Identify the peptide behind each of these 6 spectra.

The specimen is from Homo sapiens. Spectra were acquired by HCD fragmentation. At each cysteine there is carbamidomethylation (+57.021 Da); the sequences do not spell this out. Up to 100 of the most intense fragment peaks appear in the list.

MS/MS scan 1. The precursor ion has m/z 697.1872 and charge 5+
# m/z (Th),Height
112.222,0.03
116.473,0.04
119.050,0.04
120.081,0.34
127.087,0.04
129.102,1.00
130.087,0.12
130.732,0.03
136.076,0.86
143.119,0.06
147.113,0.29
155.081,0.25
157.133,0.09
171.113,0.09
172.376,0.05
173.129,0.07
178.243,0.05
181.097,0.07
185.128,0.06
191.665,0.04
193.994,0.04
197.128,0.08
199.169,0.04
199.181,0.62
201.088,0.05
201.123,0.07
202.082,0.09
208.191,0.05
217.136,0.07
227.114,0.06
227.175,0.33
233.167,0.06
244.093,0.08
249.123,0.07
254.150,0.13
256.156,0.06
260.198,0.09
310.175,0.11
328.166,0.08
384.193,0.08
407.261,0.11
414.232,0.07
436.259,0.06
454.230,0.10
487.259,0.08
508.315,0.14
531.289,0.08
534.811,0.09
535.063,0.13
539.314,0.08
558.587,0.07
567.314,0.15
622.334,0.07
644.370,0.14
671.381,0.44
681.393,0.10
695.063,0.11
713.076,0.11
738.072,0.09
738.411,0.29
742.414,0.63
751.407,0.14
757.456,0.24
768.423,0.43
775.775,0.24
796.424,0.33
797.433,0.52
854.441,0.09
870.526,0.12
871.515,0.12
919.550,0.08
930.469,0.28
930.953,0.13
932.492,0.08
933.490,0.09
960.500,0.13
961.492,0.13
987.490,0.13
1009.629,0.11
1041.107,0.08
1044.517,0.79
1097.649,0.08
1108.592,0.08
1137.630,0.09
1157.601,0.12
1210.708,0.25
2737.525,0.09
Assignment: KVADKIQLIKNMLDKVNEMIIGGGMAYTFLK (secure, 99%)
Peak labels:
- 120.08: Imm-F
- 129.10: y1-H2O
- 130.09: y1-NH3
- 136.08: Imm-Y
- 147.11: y1
- 260.20: y2
- 407.26: y3
- 414.23: b4
- 487.26: EMII internal
- 508.32: y4
- 671.38: y5
- 738.07: b19+++
- 742.41: y6
- 775.78: b20+++
- 919.55: b16++
- 930.47: y8
- 987.49: y9
- 1009.63: b9
- 1041.11: b18++
- 1044.52: y10
- 1157.60: y11
- 1210.71: b21-H2O++

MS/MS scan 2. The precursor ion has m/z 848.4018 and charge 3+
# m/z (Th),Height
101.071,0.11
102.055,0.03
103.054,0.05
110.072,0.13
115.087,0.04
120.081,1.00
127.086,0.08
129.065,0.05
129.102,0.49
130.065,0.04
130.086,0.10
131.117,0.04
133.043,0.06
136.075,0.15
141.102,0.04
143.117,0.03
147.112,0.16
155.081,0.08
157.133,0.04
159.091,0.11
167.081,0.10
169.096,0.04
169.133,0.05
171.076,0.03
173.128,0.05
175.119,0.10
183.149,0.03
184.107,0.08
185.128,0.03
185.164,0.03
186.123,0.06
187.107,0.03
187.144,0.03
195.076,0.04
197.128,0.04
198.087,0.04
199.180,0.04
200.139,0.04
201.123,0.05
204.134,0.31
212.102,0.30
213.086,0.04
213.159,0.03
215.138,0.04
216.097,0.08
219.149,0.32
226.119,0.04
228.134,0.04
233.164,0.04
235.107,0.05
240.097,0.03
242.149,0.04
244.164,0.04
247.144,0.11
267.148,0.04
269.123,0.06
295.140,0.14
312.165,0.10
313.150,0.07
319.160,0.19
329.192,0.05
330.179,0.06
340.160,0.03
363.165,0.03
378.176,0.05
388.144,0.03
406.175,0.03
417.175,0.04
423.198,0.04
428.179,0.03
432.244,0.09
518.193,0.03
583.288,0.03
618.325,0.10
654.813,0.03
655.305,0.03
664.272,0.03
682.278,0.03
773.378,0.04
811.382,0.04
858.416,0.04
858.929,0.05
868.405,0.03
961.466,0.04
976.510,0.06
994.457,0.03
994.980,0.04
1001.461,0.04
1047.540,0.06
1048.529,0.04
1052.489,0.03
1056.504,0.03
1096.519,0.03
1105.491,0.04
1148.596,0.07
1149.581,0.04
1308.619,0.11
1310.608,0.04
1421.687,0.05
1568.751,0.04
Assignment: AGPNTN(deam)GSQFFICTAKTEWLDGK (probable, 85%); alternatively AGPNTNGSQ(deam)FFICTAKTEWLDGK (outside chance, 15%)
The fragments leave the site open.
Peak labels (top candidate):
- 101.07: a2
- 102.06: Imm-E
- 120.08: Imm-F
- 129.07: b2
- 129.10: y1-H2O
- 130.09: y1-NH3
- 133.04: Imm-C(cam)
- 147.11: y1
- 159.09: Imm-W
- 186.12: y2-H2O
- 187.11: y2-NH3
- 204.13: y2
- 226.12: b3
- 269.12: GPN internal
- 295.14: PNT-H2O internal
- 312.17: a4
- 313.15: PNT internal
- 319.16: y3
- 340.16: b4
- 363.17: SQF internal
- 388.14: NTN(deam)G internal
- 417.18: TEW internal
- 423.20: b5-H2O
- 428.18: PNTN(deam) internal
- 432.24: y4
- 618.33: y5
- 654.81: y11++
- 682.28: b8-H2O
- 858.42: y14++
- 976.51: y8
- 1047.54: y9
- 1148.60: y10
- 1308.62: y11
- 1421.69: y12
- 1568.75: y13

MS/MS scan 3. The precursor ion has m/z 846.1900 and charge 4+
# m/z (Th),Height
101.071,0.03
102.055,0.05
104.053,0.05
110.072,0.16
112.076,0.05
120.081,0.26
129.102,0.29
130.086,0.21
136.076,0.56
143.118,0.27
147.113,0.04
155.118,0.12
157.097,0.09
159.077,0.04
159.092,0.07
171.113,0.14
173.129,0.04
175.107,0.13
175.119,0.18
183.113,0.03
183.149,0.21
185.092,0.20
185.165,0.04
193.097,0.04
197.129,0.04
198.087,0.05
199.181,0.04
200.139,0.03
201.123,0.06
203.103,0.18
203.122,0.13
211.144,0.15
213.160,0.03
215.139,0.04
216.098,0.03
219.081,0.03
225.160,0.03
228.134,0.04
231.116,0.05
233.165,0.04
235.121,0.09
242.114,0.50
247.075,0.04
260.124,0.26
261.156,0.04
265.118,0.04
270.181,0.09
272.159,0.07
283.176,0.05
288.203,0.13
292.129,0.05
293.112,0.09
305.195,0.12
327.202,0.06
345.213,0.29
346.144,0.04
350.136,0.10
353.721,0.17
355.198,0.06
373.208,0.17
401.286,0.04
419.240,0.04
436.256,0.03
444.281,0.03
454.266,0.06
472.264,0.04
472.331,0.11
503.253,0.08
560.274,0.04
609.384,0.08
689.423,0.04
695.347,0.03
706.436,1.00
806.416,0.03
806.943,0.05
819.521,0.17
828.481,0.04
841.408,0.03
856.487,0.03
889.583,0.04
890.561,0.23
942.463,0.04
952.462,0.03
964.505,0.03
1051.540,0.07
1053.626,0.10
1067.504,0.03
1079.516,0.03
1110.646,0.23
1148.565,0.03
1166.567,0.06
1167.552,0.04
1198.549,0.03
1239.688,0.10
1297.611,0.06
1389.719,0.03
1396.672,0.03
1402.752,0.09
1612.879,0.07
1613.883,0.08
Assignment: (ac)-RTTGIVMDSGDGVTHTVPIYEGYALPHAILR (probable, 90%)
Peak labels:
- 102.06: Imm-E
- 104.05: Imm-M
- 110.07: Imm-H
- 136.08: Imm-Y
- 175.12: y1
- 242.11: TTG-H2O internal
- 260.12: TTG internal
- 270.18: GIV internal
- 272.16: TGI internal
- 288.20: y2
- 292.13: GYA internal
- 305.20: y5++
- 345.21: y6-NH3++
- 346.14: VMD internal
- 350.14: YEG internal
- 353.72: y6++
- 373.21: TTGI internal
- 401.29: y3
- 419.24: ALPH internal
- 472.33: y4
- 503.25: PIYE internal
- 560.27: PIYEG internal
- 609.38: y5
- 689.42: y6-NH3
- 706.44: y6
- 806.94: y14++
- 819.52: y7
- 856.49: y15++
- 890.56: y8
- 1053.63: y9
- 1110.65: y10
- 1239.69: y11
- 1402.75: y12
- 1612.88: y14
- 1613.88: y14 isotope

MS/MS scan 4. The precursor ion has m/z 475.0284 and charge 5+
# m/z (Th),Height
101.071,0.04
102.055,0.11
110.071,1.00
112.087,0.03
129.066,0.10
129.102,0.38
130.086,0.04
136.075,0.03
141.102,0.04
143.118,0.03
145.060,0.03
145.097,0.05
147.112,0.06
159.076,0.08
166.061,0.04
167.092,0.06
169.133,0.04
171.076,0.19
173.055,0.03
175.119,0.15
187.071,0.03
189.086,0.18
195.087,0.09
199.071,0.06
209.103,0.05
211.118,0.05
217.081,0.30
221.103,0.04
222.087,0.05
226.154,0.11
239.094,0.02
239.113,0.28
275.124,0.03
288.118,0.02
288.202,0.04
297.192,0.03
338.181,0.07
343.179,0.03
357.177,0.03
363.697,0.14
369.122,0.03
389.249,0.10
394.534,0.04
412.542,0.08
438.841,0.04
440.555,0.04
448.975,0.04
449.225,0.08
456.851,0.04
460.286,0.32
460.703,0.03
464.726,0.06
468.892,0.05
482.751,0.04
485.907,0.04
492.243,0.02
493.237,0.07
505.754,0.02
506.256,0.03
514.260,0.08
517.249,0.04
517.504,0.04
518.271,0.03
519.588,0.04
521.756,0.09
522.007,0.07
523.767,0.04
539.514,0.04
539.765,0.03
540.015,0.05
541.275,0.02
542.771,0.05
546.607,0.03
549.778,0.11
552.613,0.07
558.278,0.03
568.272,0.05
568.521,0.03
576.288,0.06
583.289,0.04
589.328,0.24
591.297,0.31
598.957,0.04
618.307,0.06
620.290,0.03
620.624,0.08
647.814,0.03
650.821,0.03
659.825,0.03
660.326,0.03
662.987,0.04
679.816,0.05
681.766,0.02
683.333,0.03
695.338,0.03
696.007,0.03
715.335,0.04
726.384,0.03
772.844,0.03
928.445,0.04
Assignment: TDAPKTHM(ox)THHAVSDHEATLR (secure, 99%)
Peak labels:
- 102.06: Imm-E
- 110.07: Imm-H
- 112.09: Imm-R-NH3
- 159.08: DA-CO internal
- 175.12: y1
- 187.07: DA internal
- 189.09: a2
- 199.07: b2-H2O
- 209.10: HA internal
- 211.12: TH-CO internal
- 217.08: b2
- 221.10: TH-H2O internal
- 226.15: PK internal
- 239.11: TH internal
- 275.12: HH internal
- 288.12: b3
- 288.20: y2
- 297.19: APK internal
- 343.18: y9+++
- 363.70: y6++
- 389.25: y3
- 412.54: y11+++
- 460.29: y4
- 464.73: y8++
- 514.26: y9++
- 549.78: y10++
- 589.33: y5
- 618.31: y11++
- 620.29: y16+++
- 662.99: y17+++
- 695.34: y18+++
- 726.38: y6
- 928.45: y8

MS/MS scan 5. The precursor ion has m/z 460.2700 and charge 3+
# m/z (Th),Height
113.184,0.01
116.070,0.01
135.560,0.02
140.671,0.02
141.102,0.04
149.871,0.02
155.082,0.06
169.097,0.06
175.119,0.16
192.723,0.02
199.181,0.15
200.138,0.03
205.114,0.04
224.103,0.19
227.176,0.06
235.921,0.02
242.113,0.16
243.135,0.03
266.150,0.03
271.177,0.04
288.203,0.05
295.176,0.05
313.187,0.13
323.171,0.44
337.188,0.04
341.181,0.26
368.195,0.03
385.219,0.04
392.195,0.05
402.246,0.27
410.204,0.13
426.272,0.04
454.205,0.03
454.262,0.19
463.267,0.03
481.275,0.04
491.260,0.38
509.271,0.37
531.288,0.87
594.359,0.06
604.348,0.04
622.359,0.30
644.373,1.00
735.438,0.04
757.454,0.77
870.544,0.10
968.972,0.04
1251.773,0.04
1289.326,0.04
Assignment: PAPGSVILLENLR (probable, 90%)
Peak labels:
- 141.10: a2
- 155.08: PG internal
- 169.10: b2
- 175.12: y1
- 199.18: IL-CO internal
- 224.10: PGS-H2O internal
- 227.18: IL internal
- 242.11: PGS internal
- 243.14: LE internal
- 266.15: b3
- 271.18: y2-NH3
- 288.20: y2
- 295.18: a4
- 323.17: b4
- 341.18: PGSV internal
- 385.22: y3-NH3
- 392.20: b5-H2O
- 402.25: y3
- 410.20: b5
- 454.26: PGSVI internal
- 481.28: a6
- 491.26: b6-H2O
- 509.27: b6
- 531.29: y4
- 594.36: a7
- 604.35: b7-H2O
- 622.36: b7
- 644.37: y5
- 735.44: b8
- 757.45: y6
- 870.54: y7

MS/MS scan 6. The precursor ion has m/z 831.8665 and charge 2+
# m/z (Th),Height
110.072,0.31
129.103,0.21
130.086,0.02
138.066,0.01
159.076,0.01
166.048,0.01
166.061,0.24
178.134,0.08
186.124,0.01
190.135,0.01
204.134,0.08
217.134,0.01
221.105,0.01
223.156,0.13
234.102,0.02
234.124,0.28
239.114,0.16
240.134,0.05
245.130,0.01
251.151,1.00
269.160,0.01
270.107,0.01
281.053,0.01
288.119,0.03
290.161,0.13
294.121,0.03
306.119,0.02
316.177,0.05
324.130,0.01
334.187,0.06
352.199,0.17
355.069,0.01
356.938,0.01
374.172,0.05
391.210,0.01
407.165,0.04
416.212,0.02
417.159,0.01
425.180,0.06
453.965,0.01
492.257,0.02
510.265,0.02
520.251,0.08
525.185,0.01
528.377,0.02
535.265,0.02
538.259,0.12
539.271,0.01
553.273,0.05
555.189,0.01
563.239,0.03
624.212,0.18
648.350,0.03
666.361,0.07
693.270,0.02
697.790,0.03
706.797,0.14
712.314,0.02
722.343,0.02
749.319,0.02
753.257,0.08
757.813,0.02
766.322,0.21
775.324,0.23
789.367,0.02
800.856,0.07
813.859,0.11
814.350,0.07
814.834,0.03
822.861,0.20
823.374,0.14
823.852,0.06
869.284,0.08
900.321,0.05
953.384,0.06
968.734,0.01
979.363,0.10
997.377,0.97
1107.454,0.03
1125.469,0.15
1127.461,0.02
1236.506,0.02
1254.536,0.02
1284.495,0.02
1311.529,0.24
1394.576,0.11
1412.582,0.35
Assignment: IHTGEKPFECREC (probable, 90%)
Peak labels:
- 110.07: Imm-H
- 159.08: TG internal
- 223.16: a2
- 239.11: HT internal
- 251.15: b2
- 270.11: TGE-H2O internal
- 288.12: TGE internal
- 334.19: b3-H2O
- 352.20: b3
- 391.21: b4-H2O
- 416.21: TGEK internal
- 510.27: a5
- 520.25: b5-H2O
- 538.26: b5
- 563.24: y8++
- 624.21: y4
- 648.35: b6-H2O
- 666.36: b6
- 697.79: y11-H2O++
- 706.80: y11++
- 753.26: y5
- 766.32: y12-H2O++
- 775.32: y12++
- 822.86: precursor-H2O++
- 900.32: y6
- 979.36: y7-H2O
- 997.38: y7
- 1107.45: y8-H2O
- 1125.47: y8
- 1236.51: y9-H2O
- 1254.54: y9
- 1311.53: y10
- 1394.58: y11-H2O
- 1412.58: y11